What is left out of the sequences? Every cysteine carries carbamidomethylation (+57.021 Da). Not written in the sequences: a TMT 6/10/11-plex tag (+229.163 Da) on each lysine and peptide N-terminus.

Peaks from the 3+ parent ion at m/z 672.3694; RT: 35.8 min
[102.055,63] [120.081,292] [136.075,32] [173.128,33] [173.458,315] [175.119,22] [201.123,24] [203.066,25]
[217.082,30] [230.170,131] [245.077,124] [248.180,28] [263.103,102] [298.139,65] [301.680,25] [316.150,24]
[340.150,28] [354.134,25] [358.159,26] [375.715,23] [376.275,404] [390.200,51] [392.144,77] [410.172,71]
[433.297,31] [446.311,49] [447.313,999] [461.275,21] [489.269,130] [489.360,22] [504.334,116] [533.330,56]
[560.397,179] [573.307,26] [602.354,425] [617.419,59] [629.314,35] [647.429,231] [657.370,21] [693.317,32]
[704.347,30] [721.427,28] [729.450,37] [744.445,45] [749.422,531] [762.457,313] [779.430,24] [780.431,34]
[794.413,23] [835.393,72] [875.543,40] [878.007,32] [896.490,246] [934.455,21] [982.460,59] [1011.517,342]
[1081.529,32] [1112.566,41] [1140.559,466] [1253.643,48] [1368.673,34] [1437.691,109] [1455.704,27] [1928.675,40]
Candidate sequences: {"CVLFFDELDSIAK": "99%"}
Modifications: only the fixed ones | Calculated monoisotopic mass: 2014.0851 Da | Precursor mass error: +0.6 ppm | Explained intensity: 82% | Protein: Transitional endoplasmic reticulum ATPase (VCP, P55072) | Residues: 572-584 | Taxon: Homo sapiens | Measured neutral mass: 2014.086 Da | Residues the ladder does not order: none
Identified fragments: 102.055 immonium E; 120.081 immonium F; 173.128 int SI-28; 201.123 int SI; 203.066 int DS; 217.082 int DE-28; 230.170 cleaved tag; 245.077 int DE; 263.103 int FD; 298.139 int LDS-18; 316.150 int LDS; 340.150 int DEL-18; 358.159 int DEL; 376.275 y1; 390.200 b1; 392.144 int FDE; 410.172 int FFD; 447.313 y2; 461.275 a2; 489.269 b2; 560.397 y3; 602.354 b3; 647.429 y4; 721.427 a4; 744.445 y5-18; 749.422 b4; 762.457 y5; 875.543 y6; 896.490 b5; 1011.517 b6; 1112.566 a7; 1140.559 b7; 1253.643 b8; 1368.673 b9; 1437.691 b10-18; 1455.704 b10

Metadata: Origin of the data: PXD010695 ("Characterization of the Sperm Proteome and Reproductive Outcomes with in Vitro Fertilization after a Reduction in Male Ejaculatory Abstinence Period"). Species: Homo sapiens. Recorded for this sample: material: sperm from semen; clinical group: normal. Proteins were subjected to digestion with trypsin. Fragment spectra were generated by HCD and measured on Orbitrap Fusion.